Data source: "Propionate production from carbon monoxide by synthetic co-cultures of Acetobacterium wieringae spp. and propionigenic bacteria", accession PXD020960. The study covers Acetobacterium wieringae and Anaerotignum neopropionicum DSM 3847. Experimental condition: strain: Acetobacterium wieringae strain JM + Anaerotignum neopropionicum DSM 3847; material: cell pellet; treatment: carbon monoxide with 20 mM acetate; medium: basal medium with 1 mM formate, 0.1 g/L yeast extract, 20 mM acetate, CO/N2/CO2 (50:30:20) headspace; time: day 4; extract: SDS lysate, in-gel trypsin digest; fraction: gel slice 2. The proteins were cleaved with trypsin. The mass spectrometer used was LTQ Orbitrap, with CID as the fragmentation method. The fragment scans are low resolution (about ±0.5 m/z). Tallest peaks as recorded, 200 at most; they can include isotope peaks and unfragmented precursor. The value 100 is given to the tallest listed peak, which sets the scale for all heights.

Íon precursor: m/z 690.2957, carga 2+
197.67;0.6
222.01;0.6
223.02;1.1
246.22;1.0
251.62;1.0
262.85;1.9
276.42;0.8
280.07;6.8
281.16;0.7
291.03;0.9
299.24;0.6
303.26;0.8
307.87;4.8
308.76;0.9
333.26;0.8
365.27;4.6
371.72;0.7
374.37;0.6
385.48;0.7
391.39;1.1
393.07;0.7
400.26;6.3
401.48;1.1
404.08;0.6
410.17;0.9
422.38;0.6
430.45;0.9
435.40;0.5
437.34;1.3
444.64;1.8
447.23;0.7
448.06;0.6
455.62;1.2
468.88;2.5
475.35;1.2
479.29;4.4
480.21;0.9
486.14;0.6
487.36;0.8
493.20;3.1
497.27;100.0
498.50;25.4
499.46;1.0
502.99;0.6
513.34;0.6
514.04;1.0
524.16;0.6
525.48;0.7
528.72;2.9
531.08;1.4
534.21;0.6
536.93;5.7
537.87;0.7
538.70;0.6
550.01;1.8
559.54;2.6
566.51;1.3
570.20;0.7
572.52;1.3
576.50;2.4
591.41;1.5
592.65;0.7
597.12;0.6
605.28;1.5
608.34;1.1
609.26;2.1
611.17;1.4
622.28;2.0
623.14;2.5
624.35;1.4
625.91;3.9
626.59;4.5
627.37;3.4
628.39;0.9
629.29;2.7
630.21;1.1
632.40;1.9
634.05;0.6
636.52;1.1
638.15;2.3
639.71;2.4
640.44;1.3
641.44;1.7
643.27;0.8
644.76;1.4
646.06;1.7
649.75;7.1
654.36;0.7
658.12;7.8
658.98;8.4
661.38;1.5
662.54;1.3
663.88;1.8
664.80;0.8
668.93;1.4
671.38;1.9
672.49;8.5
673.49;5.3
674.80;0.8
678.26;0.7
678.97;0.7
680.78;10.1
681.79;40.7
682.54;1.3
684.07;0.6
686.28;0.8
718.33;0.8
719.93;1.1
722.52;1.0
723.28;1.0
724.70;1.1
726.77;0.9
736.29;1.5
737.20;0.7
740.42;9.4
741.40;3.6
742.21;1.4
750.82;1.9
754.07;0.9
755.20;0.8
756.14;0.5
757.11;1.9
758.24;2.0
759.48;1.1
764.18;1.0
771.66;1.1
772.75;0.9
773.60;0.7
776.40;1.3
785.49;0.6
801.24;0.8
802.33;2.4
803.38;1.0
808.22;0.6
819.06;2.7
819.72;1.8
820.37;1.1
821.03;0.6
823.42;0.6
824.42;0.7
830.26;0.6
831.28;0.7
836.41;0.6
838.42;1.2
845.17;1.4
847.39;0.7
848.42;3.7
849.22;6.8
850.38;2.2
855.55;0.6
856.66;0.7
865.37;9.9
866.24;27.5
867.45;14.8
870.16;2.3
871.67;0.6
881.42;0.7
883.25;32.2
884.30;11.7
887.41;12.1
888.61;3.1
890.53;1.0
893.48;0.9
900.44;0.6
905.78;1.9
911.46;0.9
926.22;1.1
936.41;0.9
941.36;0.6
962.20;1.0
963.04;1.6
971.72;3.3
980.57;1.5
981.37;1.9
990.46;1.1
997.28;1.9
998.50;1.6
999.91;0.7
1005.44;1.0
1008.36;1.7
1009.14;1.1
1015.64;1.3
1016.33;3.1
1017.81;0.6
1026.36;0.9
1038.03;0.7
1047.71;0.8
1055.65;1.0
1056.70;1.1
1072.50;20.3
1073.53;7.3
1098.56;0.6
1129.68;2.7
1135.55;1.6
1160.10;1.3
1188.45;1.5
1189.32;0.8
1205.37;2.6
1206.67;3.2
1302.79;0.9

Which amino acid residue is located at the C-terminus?
Arginine (R)

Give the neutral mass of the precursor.
1378.577 Da, calculated as (m/z − 1.00728) × 2.

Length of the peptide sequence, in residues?
The peptide is 12 residues long.

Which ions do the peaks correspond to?
400.26 y4; 497.27 y5; 740.42 y7; 887.41 y8; 1072.50 y10; 536.93 y10^2; 365.27 b3; 493.20 b4; 883.25 b7; 1205.37 b11; 479.29 y5-18; 609.26 y6-17; 623.14 b5-17; 865.37 b7-18; 866.24 b7-17; 280.07 a2; 480.21 y5-18 13C; 741.40 y7 13C; 884.30 b7 13C; 888.61 y8 13C; 1073.53 y10 13C

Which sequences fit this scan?
C[Carbamidomethyl]FGQM[Oxidation]NEPPGAR (0.99)

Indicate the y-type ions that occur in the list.
y4, y5, y7, y8 and y10.

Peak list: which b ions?
b3, b4, b7 and b11.